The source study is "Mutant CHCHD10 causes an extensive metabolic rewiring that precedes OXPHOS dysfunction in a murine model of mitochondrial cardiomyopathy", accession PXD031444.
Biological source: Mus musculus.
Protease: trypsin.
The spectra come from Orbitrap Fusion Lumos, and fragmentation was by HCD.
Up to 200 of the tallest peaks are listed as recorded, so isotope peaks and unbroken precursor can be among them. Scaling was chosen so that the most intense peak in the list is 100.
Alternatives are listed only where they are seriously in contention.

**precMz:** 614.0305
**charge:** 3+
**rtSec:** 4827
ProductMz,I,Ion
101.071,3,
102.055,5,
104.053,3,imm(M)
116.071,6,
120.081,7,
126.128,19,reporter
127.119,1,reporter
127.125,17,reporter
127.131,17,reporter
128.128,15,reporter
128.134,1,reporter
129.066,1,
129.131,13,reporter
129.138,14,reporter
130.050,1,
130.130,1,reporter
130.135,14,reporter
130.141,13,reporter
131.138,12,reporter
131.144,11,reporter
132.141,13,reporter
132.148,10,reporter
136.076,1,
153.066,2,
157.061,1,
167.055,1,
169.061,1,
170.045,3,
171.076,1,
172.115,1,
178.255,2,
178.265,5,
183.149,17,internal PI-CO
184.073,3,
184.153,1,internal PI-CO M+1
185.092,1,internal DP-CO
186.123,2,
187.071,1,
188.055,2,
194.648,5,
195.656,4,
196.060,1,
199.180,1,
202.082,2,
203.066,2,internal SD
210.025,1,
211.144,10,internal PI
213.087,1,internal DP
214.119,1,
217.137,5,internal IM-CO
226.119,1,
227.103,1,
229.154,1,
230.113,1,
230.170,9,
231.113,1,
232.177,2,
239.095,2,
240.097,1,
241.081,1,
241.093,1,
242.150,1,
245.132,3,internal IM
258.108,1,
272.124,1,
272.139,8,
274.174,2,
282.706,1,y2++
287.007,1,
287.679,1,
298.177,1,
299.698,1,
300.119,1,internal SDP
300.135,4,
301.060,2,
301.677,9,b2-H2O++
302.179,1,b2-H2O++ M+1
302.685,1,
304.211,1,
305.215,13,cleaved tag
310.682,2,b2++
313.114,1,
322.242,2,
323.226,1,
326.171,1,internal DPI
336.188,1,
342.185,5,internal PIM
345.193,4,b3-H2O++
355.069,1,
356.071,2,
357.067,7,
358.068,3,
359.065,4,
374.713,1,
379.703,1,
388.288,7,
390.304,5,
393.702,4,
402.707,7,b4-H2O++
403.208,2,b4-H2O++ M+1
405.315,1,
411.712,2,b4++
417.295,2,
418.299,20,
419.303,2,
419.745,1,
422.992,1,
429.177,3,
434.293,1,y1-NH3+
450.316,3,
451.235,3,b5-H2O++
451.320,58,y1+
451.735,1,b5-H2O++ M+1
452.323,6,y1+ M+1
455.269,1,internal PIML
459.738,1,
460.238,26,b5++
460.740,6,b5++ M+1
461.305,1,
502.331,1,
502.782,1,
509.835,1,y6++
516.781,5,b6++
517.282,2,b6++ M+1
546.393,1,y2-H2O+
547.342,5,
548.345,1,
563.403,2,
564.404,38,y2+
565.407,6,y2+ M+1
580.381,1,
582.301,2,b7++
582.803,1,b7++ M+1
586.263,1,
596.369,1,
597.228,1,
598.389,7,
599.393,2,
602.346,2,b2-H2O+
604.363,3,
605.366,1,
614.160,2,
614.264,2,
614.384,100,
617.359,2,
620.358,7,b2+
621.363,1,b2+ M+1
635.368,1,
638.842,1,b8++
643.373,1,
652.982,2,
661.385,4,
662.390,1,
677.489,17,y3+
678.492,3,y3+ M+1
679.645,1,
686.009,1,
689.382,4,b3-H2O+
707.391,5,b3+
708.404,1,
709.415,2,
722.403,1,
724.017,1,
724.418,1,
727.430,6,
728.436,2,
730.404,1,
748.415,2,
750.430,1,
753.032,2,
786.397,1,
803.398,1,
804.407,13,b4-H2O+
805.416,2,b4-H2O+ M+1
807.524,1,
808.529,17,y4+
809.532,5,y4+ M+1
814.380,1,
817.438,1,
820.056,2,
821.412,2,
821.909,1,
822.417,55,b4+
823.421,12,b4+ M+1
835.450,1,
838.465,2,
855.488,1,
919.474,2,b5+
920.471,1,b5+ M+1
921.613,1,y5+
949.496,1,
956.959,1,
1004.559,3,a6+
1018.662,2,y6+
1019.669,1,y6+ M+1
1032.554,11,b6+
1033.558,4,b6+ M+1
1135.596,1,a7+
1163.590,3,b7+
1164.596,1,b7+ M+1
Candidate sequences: {"(tmtpro)-SK(succ)SDPIMLLK(tmtpro)": "probable, 85%", "none of these": "outside chance, 15%"}
Chemical formula: C70[13C]14H144N14[15N]4O24S
Calculated monoisotopic mass: 1839.0673 Da
Precursor error: +1.3 ppm
Matched intensity: 62%
Observed mass: 1839.070 Da
Residues whose order the peaks leave open: S1-K2